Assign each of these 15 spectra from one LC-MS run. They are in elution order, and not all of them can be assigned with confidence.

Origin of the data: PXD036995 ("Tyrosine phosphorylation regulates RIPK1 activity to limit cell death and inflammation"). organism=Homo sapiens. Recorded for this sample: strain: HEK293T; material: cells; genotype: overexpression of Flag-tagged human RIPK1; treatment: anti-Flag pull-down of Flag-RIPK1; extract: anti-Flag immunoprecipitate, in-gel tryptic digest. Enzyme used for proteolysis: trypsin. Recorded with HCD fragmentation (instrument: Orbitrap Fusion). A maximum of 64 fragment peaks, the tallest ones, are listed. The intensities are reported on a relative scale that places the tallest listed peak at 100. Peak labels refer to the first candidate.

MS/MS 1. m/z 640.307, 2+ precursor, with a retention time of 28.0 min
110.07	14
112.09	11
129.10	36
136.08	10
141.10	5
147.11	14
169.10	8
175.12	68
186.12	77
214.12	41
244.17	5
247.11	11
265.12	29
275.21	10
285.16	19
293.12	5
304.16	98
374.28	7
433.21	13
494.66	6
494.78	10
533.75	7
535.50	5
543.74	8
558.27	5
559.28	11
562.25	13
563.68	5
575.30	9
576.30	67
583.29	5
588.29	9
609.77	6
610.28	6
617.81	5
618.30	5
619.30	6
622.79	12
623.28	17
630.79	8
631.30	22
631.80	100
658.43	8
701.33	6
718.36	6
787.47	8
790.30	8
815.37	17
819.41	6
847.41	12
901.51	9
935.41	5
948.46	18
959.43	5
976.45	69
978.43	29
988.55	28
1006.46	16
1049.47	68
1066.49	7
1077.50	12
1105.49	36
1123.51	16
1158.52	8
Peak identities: y1 +R at 175.12; y2 +E at 304.16; y3 +E at 433.21; y8 at 1066.49; y8²⁺ at 533.75; y9²⁺ +V at 583.29; b2 +NV at 214.12; b3 +A at 285.16; b6 +YNR at 718.36; b7 +E at 847.41; b8 +E at 976.45; b9 +E at 1105.49; y6-NH3 at 815.37; y7-NH3 at 978.43; y8-NH3 at 1049.47; b8-NH3 at 959.43; a2 at 186.12; a7 at 819.41; a8 at 948.46; a9 at 1077.50; prec-H2O²⁺ at 631.30; prec-NH3²⁺ at 631.80; Imm-R-NH3 at 112.09; Imm-Y at 136.08
Plausible peptides:
1) NVAYNREEER (confident)
Calculated mass: 1278.5953 Da; Cleavages seen: 7 of 9; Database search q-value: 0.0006; Peptide ends: one end was not made by the enzyme; Residues whose order the peaks leave open: Y4-R6

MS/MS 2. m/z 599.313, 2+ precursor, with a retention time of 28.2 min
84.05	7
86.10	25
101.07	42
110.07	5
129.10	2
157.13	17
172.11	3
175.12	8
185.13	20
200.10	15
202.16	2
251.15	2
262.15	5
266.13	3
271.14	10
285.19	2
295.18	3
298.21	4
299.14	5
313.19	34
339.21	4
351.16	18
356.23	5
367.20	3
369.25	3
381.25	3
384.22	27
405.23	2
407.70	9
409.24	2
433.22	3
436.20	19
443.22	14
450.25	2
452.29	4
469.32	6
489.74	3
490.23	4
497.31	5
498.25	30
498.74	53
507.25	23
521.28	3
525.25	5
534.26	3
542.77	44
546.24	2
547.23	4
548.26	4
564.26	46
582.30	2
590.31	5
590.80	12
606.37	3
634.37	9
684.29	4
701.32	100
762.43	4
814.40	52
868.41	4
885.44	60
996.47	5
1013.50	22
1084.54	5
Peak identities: y1 +R at 175.12; y2 +S at 262.15; y3 +C[+71.0371] at 436.20; y4 +Q at 564.26; y5 +H at 701.32; y5²⁺ at 351.16; y6 +L at 814.40; y6²⁺ at 407.70; y7 +A at 885.44; y7²⁺ at 443.22; y8 +Q at 1013.50; y8²⁺ at 507.25; y9 +A at 1084.54; y9²⁺ at 542.77; b2 +LA at 185.13; b3 +Q at 313.19; b4 +A at 384.22; b5 +L at 497.31; b6 +H at 634.37; b7 +Q at 762.43; y4-H2O at 546.24; y4-NH3 at 547.23; y5-NH3 at 684.29; y7-NH3 at 868.41; y8-NH3 at 996.47; y8-H2O²⁺ at 498.25; y8-NH3²⁺ at 498.74; y9-NH3²⁺ at 534.26; b3-H2O at 295.18; b4-NH3 at 367.20; a2 at 157.13; a3 at 285.19; a4 at 356.23; a5 at 469.32; a6 at 606.37; prec-H2O²⁺ at 590.31; prec-NH3²⁺ at 590.80; internal AQ-CO at 172.11; internal AQ at 200.10; internal LH at 251.15; internal HQ at 266.13; internal AQA at 271.14; Imm-Q-NH3 at 84.05; Imm-L/I at 86.10; Imm-Q at 101.07; Imm-H at 110.07
Plausible peptides:
1) LAQALHQC[+71.0371]SR (leaning)

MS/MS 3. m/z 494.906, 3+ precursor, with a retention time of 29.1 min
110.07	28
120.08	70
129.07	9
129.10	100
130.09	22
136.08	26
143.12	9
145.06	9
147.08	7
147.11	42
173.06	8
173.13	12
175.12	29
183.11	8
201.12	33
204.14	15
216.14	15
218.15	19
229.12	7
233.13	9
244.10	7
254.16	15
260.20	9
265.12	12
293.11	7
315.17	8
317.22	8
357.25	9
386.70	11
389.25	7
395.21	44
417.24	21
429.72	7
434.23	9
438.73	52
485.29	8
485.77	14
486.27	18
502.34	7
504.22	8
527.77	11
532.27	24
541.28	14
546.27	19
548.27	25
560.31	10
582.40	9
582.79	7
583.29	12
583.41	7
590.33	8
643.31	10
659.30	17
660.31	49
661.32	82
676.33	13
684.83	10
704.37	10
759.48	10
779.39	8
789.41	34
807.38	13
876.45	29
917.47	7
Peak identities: y1 +K at 147.11; y2 +G at 204.14; y4 +TE at 434.23; y5 +N at 548.27; y6 +Q at 676.33; b2 +RP at 254.16; b4 +YE at 546.27; b5 +N at 660.31; b6 +F at 807.38; y1-H2O at 129.10; y1-NH3 at 130.09; y3-H2O at 315.17; y6-NH3 at 659.30; a6 at 779.39; internal NFQN at 504.22; Imm-F at 120.08; Imm-Y at 136.08
Plausible peptides:
1) RPYENFQNTEGK (confident)
Calculated mass: 1481.6899 Da; Cleavages seen: 8 of 11; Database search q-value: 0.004; Peptide ends: one end was not made by the enzyme; Residues whose order the peaks leave open: R1-P2, Y3-E4, T9-E10

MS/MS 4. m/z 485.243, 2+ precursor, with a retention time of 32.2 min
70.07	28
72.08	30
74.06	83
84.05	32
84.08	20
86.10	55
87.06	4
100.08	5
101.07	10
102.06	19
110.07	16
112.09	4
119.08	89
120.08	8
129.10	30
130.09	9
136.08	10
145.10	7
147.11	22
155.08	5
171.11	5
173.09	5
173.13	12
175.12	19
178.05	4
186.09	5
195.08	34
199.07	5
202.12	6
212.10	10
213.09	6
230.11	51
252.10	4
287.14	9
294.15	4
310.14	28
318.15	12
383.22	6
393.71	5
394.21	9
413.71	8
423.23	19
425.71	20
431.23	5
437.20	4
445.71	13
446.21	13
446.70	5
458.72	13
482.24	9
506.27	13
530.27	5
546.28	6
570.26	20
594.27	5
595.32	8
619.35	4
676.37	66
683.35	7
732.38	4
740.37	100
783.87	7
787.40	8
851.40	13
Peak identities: y1 +K at 147.11; y2 +M[+31.9898] at 310.14; y3 +I at 423.23; y4 +M[+15.9949] at 570.26; y5 +L at 683.35; y6 +G at 740.37; b2 +TQ at 230.11; b3 +G at 287.14; y1-H2O at 129.10; y1-NH3 at 130.09; y4-CH4SO at 506.27; y5-CH4SO at 619.35; y6-CH4SO at 676.37; y7-NH3 at 851.40; b2-H2O at 212.10; b2-NH3 at 213.09; a1 at 74.06; a2 at 202.12; internal GLM[+15.9949] at 318.15; internal GLM[+15.9949]I at 431.23; internal QGLM[+15.9949] at 446.21; Imm-Q-NH3 at 84.05; Imm-K-NH3 at 84.08; Imm-L/I at 86.10; Imm-Q at 101.07
Plausible peptides:
1) TQGLM[+15.9949]IM[+31.9898]K (fairly confident)
Calculated mass: 968.4671 Da; Cleavages seen: 6 of 7; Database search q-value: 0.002; Residues whose order the peaks leave open: T1-Q2

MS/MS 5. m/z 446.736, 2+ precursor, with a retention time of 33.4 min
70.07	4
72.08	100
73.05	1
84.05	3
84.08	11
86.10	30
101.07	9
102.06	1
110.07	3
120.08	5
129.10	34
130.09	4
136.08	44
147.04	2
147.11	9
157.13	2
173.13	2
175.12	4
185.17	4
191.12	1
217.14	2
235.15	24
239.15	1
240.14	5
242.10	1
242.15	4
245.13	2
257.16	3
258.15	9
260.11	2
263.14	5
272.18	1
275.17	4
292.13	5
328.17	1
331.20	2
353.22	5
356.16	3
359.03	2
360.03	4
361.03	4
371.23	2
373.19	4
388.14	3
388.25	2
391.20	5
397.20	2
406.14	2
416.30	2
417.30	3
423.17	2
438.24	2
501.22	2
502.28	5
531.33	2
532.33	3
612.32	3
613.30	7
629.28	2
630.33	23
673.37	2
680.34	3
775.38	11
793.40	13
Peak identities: none
Plausible peptides: no peptide assigned

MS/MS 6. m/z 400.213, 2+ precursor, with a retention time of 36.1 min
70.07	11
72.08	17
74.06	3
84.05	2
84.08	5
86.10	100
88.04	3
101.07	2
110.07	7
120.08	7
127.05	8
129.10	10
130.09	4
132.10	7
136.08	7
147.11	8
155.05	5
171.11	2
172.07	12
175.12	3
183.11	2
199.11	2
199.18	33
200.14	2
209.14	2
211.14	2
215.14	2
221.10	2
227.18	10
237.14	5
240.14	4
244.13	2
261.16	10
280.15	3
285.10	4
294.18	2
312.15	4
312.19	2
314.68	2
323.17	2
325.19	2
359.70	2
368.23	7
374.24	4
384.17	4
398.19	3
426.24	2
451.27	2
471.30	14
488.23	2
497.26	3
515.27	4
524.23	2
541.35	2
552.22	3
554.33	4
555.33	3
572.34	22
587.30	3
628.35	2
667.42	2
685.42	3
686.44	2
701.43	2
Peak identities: y1 +L at 132.10; y3 +HV at 368.23; y4 +M[+15.9949] at 515.27; y5 +L at 628.35; y5²⁺ at 314.68; b2 +GN at 172.07; y4-CH4SO at 451.27; y4-H2O at 497.26; b2-NH3 at 155.05; b5-NH3 at 552.22; internal M[+15.9949]HV at 384.17; internal LM[+15.9949]H at 398.19; Imm-V at 72.08; Imm-L/I at 86.10; Imm-H at 110.07
Plausible peptides:
1) GNLM[+15.9949]HVL (tentative)

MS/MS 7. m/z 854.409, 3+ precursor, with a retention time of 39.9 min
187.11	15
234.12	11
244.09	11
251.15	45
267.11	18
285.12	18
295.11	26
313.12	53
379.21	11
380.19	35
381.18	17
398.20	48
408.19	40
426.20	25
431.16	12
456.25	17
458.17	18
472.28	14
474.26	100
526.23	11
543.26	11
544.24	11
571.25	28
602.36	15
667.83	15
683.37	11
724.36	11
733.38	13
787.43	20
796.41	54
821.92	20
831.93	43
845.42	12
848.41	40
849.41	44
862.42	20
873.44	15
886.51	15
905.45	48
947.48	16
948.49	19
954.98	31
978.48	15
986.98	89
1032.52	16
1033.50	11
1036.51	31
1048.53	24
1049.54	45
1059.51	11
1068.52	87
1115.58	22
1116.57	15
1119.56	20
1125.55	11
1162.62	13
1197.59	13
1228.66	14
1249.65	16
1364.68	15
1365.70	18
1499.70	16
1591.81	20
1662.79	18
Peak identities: y4 at 474.26; y5 +K at 602.36; y7 +NA at 787.43; y8 +V at 886.51; y10 +ND at 1115.58; y11 +L at 1228.66; y12 +H at 1365.70; y12²⁺ at 683.37; y14 +PE at 1591.81; y14²⁺ at 796.41; y15²⁺ +A at 831.93; y16²⁺ +M[+15.9949] at 905.45; y17²⁺ +Y at 986.98; y18²⁺ +Y at 1068.52; b4 at 313.12; b5 +L at 426.20; y4-H2O at 456.25; y16-CH4SO²⁺ at 873.44; y17-CH4SO²⁺ at 954.98; y17-NH3²⁺ at 978.48; y18-CH4SO²⁺ at 1036.51; y18-H2O²⁺ at 1059.51; b4-H2O at 295.11; b5-H2O at 408.19; b6-H2O at 571.25; a4 at 285.12; a5 at 398.20; prec-H2O³⁺ at 848.41; internal HL at 251.15; internal EH at 267.11; internal EHL at 380.19
Plausible peptides:
1) N[-17.0265]GGTLYYM[+15.9949]APEHLNDVNAKPTEK (leaning)

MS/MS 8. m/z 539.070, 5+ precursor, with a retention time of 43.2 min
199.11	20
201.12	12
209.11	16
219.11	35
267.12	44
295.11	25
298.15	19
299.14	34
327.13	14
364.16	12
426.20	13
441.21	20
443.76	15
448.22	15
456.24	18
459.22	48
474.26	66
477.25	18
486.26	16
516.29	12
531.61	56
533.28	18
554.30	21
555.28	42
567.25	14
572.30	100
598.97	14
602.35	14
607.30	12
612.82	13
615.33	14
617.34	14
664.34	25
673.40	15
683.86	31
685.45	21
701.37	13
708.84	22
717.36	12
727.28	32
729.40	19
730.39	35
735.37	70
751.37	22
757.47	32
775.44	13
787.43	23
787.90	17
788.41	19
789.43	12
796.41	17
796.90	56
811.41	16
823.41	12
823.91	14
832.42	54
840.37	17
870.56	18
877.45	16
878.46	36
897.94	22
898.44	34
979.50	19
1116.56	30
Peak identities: y4 at 474.26; y5 +K at 602.35; y6 +A at 673.40; y7 +N at 787.43; y8²⁺ +V at 443.76; y14²⁺ at 796.41; b5 at 459.22; b7 +LY at 735.37; b8 +Y at 898.44; y4-H2O at 456.24; y14-NH3²⁺ at 787.90; y15-NH3²⁺ at 823.41; b5-H2O at 441.21; b6-H2O at 554.30; b6-NH3 at 555.28; b7-H2O at 717.36; internal PEH at 364.16; internal PEHL at 477.25; y14-NH3²⁺ isotope at 788.41; y15-NH3²⁺ isotope at 823.91
Plausible peptides:
1) KN[+0.9840]GGTLYYMAPEHLNDVNAKPTEK (fairly confident)
Calculated mass: 2690.3010 Da; Cleavages seen: 9 of 23; Residues whose order the peaks leave open: K1-T5, L6-Y7, M9-A10, P11-D16, P21-K24

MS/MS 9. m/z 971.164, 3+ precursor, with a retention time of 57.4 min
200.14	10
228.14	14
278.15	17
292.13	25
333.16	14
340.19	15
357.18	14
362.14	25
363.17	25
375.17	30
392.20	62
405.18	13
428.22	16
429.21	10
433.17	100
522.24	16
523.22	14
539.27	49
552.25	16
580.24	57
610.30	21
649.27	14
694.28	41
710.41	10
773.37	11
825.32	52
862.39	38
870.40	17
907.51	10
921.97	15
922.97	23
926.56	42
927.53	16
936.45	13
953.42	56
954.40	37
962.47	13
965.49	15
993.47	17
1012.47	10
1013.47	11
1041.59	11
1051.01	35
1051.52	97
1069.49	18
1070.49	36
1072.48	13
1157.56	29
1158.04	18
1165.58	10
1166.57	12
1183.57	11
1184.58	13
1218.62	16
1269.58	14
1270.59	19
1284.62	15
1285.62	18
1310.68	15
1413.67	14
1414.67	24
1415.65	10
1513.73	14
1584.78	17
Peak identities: y8 at 926.56; y12²⁺ at 710.41; y21²⁺ at 1218.62; y23²⁺ +AI at 1310.68; b2 +YQ at 292.13; b3 +A at 363.17; b17²⁺ at 993.47; b15-H2O²⁺ at 870.40; prec-NH3³⁺ at 965.49
Plausible peptides:
1) YQAIFDNTTSLTDKHLDPIRENLGK and a sodium ion in place of a proton (+21.982 Da), position not fixed by the fragments (tentative)

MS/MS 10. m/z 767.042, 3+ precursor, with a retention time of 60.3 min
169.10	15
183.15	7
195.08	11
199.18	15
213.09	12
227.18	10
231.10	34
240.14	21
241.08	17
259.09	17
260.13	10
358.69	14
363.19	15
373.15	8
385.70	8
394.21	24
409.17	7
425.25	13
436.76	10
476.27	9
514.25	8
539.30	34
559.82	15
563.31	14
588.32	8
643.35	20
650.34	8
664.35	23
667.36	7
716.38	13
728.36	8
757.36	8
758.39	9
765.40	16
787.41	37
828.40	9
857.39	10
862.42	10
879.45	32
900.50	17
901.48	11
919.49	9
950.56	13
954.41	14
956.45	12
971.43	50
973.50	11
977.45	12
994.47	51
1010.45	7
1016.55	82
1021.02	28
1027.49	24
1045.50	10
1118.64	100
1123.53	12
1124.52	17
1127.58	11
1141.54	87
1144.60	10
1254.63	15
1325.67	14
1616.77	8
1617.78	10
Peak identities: y3 +TDK at 363.19; y4 +L at 476.27; y6 +TS at 664.35; y7 +T at 765.40; y8 +N at 879.45; y9 +D at 994.47; y10 +F at 1141.54; y11 +I at 1254.63; y12 +A at 1325.67; y18²⁺ at 1021.02; b2 +EE at 259.09; b9 at 1045.50; y8-NH3 at 862.42; y9-NH3 at 977.45; y10-H2O at 1123.53; y10-NH3 at 1124.52; b2-H2O at 241.08; b4-H2O at 409.17; b7-H2O at 828.40; b8-H2O at 956.45; b9-H2O at 1027.49; b9-H2O²⁺ at 514.25; a2 at 231.10; internal PA at 169.10; internal PAA at 240.14; internal PAAK[+57.0215] at 425.25; internal PAAK[+57.0215]Y at 588.32; internal PAAK[+57.0215]YQ at 716.38
Plausible peptides:
1) EEPAAK[+57.0215]YQAIFDNTTSLTDK (leaning)

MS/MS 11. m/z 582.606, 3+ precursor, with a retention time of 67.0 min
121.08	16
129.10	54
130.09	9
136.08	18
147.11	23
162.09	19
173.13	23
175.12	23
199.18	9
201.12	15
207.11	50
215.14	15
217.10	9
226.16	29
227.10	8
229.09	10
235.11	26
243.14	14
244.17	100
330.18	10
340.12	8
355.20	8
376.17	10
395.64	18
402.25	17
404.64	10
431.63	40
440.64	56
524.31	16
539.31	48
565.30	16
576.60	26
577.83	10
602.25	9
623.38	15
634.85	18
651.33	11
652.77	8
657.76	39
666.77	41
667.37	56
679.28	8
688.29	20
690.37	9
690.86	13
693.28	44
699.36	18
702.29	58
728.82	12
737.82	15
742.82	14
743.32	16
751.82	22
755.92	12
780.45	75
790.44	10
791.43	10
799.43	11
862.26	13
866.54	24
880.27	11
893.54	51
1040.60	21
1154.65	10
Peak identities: y1 +K at 147.11; y2 +P at 244.17; y8 at 866.54; y13²⁺ at 651.33; b9 at 880.27; y1-H2O at 129.10; y1-NH3 at 130.09; y2-H2O at 226.16; b9-H2O at 862.26; prec-H2O³⁺ at 576.60
Plausible peptides:
1) EGEEAGPGDPLLEAVPK with a calcium ion in place of two protons (+37.947 Da) (unlocalised) (tentative)

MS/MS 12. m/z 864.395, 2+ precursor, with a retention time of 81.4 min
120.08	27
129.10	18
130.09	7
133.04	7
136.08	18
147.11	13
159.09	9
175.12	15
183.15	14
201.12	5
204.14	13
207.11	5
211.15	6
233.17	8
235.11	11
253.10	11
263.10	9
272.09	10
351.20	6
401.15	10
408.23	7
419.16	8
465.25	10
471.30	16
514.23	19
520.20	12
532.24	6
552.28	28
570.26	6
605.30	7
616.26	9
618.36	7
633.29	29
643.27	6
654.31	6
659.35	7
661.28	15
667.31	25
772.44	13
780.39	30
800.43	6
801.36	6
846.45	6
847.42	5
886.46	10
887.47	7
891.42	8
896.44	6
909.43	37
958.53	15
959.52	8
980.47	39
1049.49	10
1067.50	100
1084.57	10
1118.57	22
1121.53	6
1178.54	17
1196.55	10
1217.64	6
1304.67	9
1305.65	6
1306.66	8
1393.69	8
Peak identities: y1 +K at 147.11; y2 +G at 204.14; y3 +F at 351.20; y4 +G at 408.23; y5 +G at 465.25; y6 +S at 552.28; y7 +D at 667.31; y8 +L at 780.39; y9 +E at 909.43; y10 +A at 980.47; y11 +S at 1067.50; y12 +E at 1196.55; b3 +SSD[-18.0106] at 272.09; b4 +F at 419.16; b5 +L at 532.24; b6 +E at 661.28; y1-H2O at 129.10; y1-NH3 at 130.09; y9-H2O at 891.42; y11-H2O at 1049.49; y12-H2O at 1178.54; b4-H2O at 401.15; b5-H2O at 514.23; b6-H2O at 643.27; a6 at 633.29; Imm-F at 120.08
Plausible peptides:
1) SSD[-18.0106]FLESAELDSGGFGK (doubtful)
2) S[-18.0106]SDFLESAELDSGGFGK (doubtful)
3) SS[-18.0106]DFLESAELDSGGFGK (doubtful)

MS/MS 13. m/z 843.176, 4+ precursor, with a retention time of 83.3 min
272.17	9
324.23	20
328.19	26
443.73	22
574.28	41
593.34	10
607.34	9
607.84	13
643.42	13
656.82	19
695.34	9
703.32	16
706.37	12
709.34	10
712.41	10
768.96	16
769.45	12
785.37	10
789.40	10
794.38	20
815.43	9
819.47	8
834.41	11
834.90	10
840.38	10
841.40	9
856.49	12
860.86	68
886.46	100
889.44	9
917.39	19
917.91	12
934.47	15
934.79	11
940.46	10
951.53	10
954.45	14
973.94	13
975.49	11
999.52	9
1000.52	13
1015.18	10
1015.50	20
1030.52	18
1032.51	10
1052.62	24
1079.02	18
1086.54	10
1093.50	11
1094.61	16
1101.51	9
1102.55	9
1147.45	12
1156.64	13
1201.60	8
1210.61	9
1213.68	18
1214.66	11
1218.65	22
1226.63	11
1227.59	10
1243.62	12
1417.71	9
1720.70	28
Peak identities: y4 at 574.28; y5 +E at 703.32; y6 +H at 840.38; y8 +FN at 1101.51; y13 at 1720.70; y13²⁺ at 860.86; y14²⁺ +I at 917.39; y15²⁺ +L at 973.94; y17²⁺ +PL at 1079.02; y23³⁺ at 934.47; b3 +DLV at 328.19; b7 at 819.47; b11 at 1213.68; b11²⁺ at 607.34; b13²⁺ +PL at 712.41; b14²⁺ +L at 768.96; internal PLL at 324.23; b11²⁺ isotope at 607.84
Plausible peptides:
1) DLVLQHLVTGHPLLIPYDEDFNHEPC[+57.0215]QR[+14.0157] (doubtful)

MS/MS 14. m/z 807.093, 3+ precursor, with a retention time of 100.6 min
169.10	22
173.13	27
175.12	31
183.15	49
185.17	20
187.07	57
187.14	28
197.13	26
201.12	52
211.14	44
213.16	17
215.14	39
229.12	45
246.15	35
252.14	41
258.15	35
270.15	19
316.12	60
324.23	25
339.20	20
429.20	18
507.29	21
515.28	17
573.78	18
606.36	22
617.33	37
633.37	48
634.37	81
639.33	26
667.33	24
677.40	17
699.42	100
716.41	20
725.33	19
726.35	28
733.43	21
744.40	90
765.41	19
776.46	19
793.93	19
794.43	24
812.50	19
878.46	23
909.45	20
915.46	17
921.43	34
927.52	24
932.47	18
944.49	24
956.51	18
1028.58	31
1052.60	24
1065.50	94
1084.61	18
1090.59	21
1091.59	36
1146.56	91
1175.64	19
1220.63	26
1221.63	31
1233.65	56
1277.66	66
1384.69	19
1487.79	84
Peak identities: y7 at 726.35; y10 +ELD[-18.0106] at 1065.50; y12 +LV at 1277.66; y12²⁺ at 639.33; y14 +PI at 1487.79; y14²⁺ at 744.40; y15²⁺ +V at 793.93; b2 +GE at 187.07; b3 +E at 316.12; b4 +L at 429.20; b9 at 932.47; y11-H2O at 1146.56; y11-H2O²⁺ at 573.78; internal TGV at 258.15; internal PIL at 324.23; y15²⁺ isotope at 794.43
Plausible peptides:
1) GEELFTGVVPILVELD[-18.0106]GDVNGHK (doubtful)
2) GEELFTGVVPILVE[-18.0106]LDGDVNGHK (doubtful)

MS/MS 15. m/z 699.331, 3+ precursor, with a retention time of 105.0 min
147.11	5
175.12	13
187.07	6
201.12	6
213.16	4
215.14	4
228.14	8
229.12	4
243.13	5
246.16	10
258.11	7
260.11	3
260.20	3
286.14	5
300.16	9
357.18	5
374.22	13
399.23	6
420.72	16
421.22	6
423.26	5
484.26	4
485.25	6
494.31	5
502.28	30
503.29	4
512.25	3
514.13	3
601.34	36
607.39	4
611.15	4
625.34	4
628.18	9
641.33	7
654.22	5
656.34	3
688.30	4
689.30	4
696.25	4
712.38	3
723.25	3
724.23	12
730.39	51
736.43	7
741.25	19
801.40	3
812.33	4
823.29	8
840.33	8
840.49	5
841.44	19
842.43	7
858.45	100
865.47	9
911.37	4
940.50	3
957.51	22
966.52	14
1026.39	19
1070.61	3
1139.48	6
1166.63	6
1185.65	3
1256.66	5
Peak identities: y1 +R at 175.12; y2 +A at 246.16; y3 +Q at 374.22; y4 +Q at 502.28; y5 +V at 601.34; y6 +E at 730.39; y7 +Q at 858.45; y8 +V at 957.51; y9 +L at 1070.61; y10 +D at 1185.65; y11 +A at 1256.66; y15²⁺ at 865.47; b4 at 514.13; b5 +N at 628.18; b6 +L at 741.25; b7 +V at 840.33; b8 +A at 911.37; b9 +D at 1026.39; b10 +L at 1139.48; y4-NH3 at 485.25; y4-NH3²⁺ at 243.13; y6-H2O at 712.38; y6-NH3²⁺ at 357.18; y7-NH3 at 841.44; y7-H2O²⁺ at 420.72; y7-NH3²⁺ at 421.22; y8-NH3 at 940.50; b5-NH3 at 611.15; b6-H2O at 723.25; b6-NH3 at 724.23; b7-NH3 at 823.29; internal AD at 187.07; internal DL-CO at 201.12; internal LV at 213.16; internal NL at 228.14; internal DL at 229.12; internal QE at 258.11; internal ADL at 300.16; internal LVAD at 399.23
Plausible peptides:
1) SC[+47.9847]QM[+15.9949]NLVADLVQEVQQAR (fairly confident)
Calculated mass: 2094.9674 Da; Cleavages seen: 15 of 17; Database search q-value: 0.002; Residues whose order the peaks leave open: S1-Q3